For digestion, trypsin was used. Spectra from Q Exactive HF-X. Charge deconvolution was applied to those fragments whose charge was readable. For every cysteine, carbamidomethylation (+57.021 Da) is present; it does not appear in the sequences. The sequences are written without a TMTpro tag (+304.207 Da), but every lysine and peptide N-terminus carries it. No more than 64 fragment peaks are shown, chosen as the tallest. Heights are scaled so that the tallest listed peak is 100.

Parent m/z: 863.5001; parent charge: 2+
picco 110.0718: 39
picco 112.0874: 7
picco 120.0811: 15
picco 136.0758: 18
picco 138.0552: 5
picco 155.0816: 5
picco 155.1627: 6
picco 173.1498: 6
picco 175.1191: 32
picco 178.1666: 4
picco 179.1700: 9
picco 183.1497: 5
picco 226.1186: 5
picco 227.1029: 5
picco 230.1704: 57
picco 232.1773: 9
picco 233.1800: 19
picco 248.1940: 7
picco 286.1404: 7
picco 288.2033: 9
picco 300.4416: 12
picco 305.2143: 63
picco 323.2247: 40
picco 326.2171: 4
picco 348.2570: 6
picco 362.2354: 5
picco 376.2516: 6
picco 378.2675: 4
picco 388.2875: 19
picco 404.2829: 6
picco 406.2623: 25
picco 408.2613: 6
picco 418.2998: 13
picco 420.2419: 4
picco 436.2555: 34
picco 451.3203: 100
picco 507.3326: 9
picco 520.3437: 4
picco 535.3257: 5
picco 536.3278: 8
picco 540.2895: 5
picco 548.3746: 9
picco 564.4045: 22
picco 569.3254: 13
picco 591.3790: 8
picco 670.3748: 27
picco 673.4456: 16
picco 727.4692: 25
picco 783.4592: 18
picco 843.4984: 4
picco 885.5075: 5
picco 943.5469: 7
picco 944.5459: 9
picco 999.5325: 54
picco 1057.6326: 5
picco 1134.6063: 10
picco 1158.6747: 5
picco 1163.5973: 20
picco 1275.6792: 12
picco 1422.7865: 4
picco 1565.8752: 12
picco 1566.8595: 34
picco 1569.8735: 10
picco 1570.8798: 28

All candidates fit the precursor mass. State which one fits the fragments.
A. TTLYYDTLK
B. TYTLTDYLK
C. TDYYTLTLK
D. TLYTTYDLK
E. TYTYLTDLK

B

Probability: 0.99
Ions assigned:
mz,ion
136.0758,imm(Y)
305.2143,cleaved tag
378.2675,a1
406.2623,b1
451.3203,y1
564.4045,y2
569.3254,b2
670.3748,b3
727.4692,y3
783.4592,b4
943.5469,y5
999.5325,b6
1275.6792,b8